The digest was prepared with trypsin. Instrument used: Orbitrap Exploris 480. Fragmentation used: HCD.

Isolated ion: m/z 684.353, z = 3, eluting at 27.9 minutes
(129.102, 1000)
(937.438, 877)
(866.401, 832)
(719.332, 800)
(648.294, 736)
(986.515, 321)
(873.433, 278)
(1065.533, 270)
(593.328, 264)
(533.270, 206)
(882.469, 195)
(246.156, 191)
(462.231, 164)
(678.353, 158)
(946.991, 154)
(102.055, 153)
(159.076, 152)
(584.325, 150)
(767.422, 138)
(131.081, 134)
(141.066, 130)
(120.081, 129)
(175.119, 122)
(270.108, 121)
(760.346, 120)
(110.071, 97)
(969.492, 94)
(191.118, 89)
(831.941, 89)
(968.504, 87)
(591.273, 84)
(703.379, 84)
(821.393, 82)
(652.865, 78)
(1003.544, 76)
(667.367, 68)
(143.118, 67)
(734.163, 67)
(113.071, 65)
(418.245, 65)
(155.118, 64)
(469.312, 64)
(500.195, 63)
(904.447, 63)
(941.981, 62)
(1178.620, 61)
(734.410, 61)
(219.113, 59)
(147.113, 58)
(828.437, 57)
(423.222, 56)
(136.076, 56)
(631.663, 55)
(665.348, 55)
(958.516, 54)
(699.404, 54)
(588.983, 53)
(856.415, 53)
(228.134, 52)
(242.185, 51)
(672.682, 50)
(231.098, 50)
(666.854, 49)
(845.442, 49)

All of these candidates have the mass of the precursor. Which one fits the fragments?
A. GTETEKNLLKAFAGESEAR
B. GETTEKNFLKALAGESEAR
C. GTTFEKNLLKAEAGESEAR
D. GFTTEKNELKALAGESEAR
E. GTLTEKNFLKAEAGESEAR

Chosen: A (GTETEKNLLKAFAGESEAR).

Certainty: confident, 99%
Fragment ions:
immonium E: 102.055
immonium F: 120.081
a2: 131.081
b2-H2O: 141.066
b2: 159.076
y1: 175.119
int. AF-CO: 191.118
int. AF: 219.113
int. NL: 228.134
int. TE: 231.098
int. LK: 242.185
y2: 246.156
b3-H2O: 270.108
int. KAFA: 418.245
y4: 462.231
int. KNLL: 469.312
b5-H2O: 500.195
y10(2+): 533.270
b11-H2O(2+): 584.325
y5: 591.273
b11(2+): 593.328
y17(3+): 631.663
y6: 648.294
y18(3+): 665.348
p-H2O(3+): 678.353
y13(2+): 703.379
y7: 719.332
b7: 760.346
y14(2+): 767.422
y15(2+): 831.941
a8: 845.442
y8: 866.401
b8: 873.433
y16(2+): 882.469
y9: 937.438
y17(2+): 946.991
a9: 958.516
b9-H2O: 968.504
b9-NH3: 969.492
b9: 986.515
y10: 1065.533
y11: 1178.620